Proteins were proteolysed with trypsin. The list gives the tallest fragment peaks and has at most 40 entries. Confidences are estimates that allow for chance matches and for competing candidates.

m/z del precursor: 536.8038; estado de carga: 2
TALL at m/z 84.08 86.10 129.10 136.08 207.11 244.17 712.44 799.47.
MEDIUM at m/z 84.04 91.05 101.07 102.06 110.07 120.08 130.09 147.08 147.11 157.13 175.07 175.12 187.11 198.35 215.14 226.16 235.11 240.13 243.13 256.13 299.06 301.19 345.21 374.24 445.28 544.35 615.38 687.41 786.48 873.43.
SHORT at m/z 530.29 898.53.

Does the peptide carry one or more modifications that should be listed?
None to report.

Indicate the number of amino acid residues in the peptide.
Its length is 12 residues.

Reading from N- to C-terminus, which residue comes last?
It is lysine (K).

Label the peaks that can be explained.
147.11 is y1 +K, 374.24 is y4 +GGI, 445.28 is y5 +A, 544.35 is y6 +V, 615.38 is y7 +A, 712.44 is y8 +P, 799.47 is y9 +S, 898.53 is y10 +V, 175.07 is b2 +SS, 129.10 is y1-H2O, 130.09 is y1-NH3, 256.13 is b3-H2O, 147.08 is a2, 84.08 is K-NH3 immonium, 86.10 is L/I immonium

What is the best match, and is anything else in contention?
SSVSPAVAGGIK
P(correct): 0.99

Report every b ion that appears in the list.
b2.

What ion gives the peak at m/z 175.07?
What appears at m/z 175.07 is b2, namely the first 2 residues (SS), charge 1+.

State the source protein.
Uncharacterized protein (C4Q310), residues 22 to 33.